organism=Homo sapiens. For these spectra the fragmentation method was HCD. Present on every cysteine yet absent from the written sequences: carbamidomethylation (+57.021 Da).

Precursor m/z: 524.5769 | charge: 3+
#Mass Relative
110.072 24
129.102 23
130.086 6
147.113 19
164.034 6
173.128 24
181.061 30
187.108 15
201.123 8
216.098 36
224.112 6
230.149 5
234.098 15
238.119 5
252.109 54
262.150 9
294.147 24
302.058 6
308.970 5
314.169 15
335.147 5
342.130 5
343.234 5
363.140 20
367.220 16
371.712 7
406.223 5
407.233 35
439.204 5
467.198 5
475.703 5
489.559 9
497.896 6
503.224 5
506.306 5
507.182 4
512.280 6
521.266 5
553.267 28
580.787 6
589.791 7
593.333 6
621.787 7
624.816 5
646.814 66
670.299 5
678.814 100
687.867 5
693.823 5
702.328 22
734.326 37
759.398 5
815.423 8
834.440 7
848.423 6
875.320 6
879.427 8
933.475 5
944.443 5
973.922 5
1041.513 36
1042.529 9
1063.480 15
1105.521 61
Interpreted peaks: [(147.113, "y1"), (294.147, "y2"), (407.233, "y3"), (506.306, "y4"), (593.333, "y5"), (879.427, "y8"), (1105.521, "y10"), (553.267, "y10(2+)"), (621.787, "y11(2+)"), (678.814, "y13(2+)"), (216.098, "b2"), (467.198, "b5"), (129.102, "y1-H2O"), (130.086, "y1-NH3"), (230.149, "y2-CH4SO"), (343.234, "y3-CH4SO"), (815.423, "y8-CH4SO"), (521.266, "y10-CH4SO(2+)"), (589.791, "y11-CH4SO(2+)"), (646.814, "y13-CH4SO(2+)"), (670.299, "y13-NH3(2+)"), (734.326, "y14-NH3(2+)"), (439.204, "a5"), (187.108, "int SV"), (252.109, "int GGH"), (342.130, "int PED"), (110.072, "Imm-H")]
Candidate sequences:
1. SQGGHPEDGNSVLM(+15.99)K (near certain, 99%)
Calculated mass: 1570.7046 Da
Explained intensity: 63%
Protein match: Gap junction beta-4 protein (GJB4, Q9NTQ9)
Position in protein: 240-254
Species: Homo sapiens
Neutral mass: 1570.709 Da
Stretches of unproven order: S1-Q2, P6-E7, D8-N10